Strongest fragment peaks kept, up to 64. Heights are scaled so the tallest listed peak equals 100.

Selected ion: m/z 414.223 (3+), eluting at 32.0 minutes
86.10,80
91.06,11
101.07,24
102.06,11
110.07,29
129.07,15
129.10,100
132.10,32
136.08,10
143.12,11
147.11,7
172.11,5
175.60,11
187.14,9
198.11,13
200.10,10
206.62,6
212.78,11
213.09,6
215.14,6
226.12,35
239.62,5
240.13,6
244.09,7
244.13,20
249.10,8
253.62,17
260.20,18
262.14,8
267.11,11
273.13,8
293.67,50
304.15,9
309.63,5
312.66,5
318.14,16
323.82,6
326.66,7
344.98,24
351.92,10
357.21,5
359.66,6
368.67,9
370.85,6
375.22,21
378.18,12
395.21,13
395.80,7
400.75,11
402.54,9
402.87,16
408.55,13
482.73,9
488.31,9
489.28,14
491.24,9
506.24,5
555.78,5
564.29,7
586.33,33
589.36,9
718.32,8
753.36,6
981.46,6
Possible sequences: {"KEHQETIDKL": "very strong"}
Mods: none
Molecular formula: C53H89N15O19
Explained intensity: 41%
Cleavages seen: 7 of 9
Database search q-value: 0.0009
Taxon: Homo sapiens
Observed mass: 1239.647 Da
Order taken from the database: K1-H3
Peak identities:
- 86.10: L/I immonium
- 101.07: Q immonium
- 102.06: E immonium
- 110.07: H immonium
- 132.10: y1
- 198.11: b3^2
- 240.13: b2-H2O
- 253.62: b4-NH3^2
- 260.20: y2
- 262.14: b4^2
- 318.14: b5-NH3^2
- 326.66: b5^2
- 357.21: y3-H2O
- 368.67: b6-NH3^2
- 375.22: y3
- 378.18: b3-NH3
- 395.21: b3
- 408.55: parent-NH3^3
- 482.73: b8-NH3^2
- 488.31: y4
- 491.24: b8^2
- 506.24: b4-NH3
- 589.36: y5
- 753.36: b6
- 981.46: b8

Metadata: The sample was obtained from Homo sapiens. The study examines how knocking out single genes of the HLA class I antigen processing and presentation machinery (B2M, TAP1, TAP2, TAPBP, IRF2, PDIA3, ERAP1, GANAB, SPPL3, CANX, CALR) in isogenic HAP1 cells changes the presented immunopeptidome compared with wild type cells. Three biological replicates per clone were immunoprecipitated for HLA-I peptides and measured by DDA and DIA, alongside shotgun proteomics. Conditions of this sample: strain: HAP1; material: cultured cells; extract: HLA class I immunopeptides (W6/32 immunoprecipitation). The peptides went into the measurement without being digested by a protease. Mass spectrometer Q Exactive HF, fragmentation HCD.